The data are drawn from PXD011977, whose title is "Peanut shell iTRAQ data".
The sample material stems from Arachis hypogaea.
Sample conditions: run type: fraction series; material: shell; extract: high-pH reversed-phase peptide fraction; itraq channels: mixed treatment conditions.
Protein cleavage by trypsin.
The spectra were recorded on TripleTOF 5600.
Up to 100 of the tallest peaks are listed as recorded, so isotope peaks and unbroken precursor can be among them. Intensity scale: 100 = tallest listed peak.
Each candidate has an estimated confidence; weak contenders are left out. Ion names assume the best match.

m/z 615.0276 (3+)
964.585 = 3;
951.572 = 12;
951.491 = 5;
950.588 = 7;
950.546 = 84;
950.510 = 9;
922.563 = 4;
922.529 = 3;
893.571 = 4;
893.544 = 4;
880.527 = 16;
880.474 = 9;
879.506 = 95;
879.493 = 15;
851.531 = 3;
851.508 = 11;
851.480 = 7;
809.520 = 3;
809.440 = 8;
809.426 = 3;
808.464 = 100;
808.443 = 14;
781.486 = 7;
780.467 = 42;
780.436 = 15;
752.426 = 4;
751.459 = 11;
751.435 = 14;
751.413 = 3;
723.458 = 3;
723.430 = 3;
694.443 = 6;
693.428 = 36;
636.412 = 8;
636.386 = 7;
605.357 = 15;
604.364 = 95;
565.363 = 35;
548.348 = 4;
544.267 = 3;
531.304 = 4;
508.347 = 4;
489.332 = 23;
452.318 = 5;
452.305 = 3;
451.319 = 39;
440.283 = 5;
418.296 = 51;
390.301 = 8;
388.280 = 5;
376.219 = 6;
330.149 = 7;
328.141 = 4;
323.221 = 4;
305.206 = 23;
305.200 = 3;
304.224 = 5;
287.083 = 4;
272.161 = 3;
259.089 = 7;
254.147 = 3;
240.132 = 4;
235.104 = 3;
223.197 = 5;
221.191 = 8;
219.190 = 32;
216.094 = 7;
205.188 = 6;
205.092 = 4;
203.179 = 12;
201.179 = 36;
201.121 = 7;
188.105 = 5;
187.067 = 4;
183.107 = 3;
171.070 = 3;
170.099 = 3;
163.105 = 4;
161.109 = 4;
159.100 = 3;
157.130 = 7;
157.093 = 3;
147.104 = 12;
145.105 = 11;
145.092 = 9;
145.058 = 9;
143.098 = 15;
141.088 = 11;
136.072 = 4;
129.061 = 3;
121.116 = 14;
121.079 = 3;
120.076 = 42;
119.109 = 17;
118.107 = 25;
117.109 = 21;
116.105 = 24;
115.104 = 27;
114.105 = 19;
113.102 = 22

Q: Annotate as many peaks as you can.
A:
* 451.319 = y1
* 565.363 = y2
* 636.386 = y3
* 693.428 = y4
* 780.467 = y5
* 893.544 = y6
* 964.585 = y7
* 418.296 = b1
* 489.332 = b2
* 604.364 = b3
* 751.435 = b4
* 808.443 = b5
* 879.493 = b6
* 950.510 = b7
* 548.348 = y2-NH3
* 390.301 = a1
* 922.529 = a7
* 272.161 = int AIS
* 113.102 = reporter ion
* 114.105 = reporter ion
* 115.104 = reporter ion
* 116.105 = reporter ion
* 117.109 = reporter ion
* 118.107 = reporter ion
* 119.109 = reporter ion
* 121.116 = reporter ion
* 452.318 = y1 isotope
* 809.440 = b5 isotope

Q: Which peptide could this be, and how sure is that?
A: (itraq8)-LADFGAAISGANK(itraq8) [99%]

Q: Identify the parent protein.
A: Lon protease homolog, mitochondrial (Ahy_B09g096340, A0A444XK44), residues 281 to 293 (shared; other genes: 1).

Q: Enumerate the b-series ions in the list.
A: b1, b2, b3, b4, b5, b6 and b7.